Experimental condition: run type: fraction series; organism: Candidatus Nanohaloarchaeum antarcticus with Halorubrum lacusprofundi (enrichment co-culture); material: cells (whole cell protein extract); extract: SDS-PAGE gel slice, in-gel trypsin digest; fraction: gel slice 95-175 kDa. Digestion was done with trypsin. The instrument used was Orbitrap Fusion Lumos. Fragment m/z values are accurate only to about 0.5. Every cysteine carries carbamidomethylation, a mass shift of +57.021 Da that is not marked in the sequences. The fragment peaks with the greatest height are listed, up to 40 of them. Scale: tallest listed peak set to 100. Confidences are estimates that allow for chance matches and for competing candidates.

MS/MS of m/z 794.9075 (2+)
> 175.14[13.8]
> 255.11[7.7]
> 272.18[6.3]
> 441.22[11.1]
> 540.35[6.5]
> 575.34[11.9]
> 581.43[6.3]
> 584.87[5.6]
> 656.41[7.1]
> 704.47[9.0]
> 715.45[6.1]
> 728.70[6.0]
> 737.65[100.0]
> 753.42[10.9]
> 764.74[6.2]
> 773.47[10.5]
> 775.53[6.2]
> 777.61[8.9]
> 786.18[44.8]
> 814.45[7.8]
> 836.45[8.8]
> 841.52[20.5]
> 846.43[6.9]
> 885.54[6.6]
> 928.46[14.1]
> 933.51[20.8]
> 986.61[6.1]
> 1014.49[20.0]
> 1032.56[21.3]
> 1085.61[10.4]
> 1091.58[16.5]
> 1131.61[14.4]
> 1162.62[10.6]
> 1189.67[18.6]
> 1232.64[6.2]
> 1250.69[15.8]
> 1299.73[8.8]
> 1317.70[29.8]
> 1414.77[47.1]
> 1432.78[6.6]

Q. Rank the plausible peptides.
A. DRWVVSAAEATLDR (99%)

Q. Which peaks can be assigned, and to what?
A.
m/z 175.14: y1
m/z 575.34: y5
m/z 704.47: y6
m/z 775.53: y7
m/z 846.43: y8
m/z 933.51: y9
m/z 1032.56: y10
m/z 1131.61: y11
m/z 1317.70: y12
m/z 737.65: y13^2
m/z 656.41: b5
m/z 814.45: b7
m/z 885.54: b8
m/z 1014.49: b9
m/z 1085.61: b10
m/z 1299.73: b12
m/z 1414.77: b13
m/z 255.11: b2-NH3
m/z 441.22: b3-NH3
m/z 540.35: b4-NH3
m/z 584.87: b11-H2O^2
m/z 715.45: a6
m/z 986.61: a9
m/z 786.18: parent-H2O^2

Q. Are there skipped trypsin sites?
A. 1 in total, after R2.

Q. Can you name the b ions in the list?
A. b5, b7, b8, b9, b10, b12 and b13.